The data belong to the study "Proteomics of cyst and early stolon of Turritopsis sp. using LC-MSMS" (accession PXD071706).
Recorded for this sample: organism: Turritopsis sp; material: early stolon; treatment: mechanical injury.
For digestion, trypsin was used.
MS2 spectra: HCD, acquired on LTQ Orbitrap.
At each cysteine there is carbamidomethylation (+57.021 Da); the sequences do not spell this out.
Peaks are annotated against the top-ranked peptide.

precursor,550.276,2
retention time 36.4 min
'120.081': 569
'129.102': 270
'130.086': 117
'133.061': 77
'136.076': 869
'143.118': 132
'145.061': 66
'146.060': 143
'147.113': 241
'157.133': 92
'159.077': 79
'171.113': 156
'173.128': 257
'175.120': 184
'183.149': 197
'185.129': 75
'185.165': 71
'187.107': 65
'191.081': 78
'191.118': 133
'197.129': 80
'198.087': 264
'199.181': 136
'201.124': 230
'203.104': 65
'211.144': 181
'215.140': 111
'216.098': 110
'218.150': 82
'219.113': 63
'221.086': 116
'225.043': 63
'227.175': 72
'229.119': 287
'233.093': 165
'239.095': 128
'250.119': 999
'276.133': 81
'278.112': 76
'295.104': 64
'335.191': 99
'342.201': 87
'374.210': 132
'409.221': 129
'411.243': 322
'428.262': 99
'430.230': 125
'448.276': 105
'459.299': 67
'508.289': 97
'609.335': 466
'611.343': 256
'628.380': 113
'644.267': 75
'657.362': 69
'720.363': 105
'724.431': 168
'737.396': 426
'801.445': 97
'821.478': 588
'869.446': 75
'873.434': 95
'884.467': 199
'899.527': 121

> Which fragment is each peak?
175.120 [y1+], 409.221 [y3+], 508.289 [y4+], 609.335 [y5+], 737.396 [y6+], 884.467 [y7+], 145.061 [b2+], 216.098 [b3+], 720.363 [y6-NH3+], 198.087 [b3-H2O+], 120.081 [immonium F]

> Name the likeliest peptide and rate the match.
GSAFQTVSFR 90%

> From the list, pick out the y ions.
y1, y3, y4, y5, y6 and y7.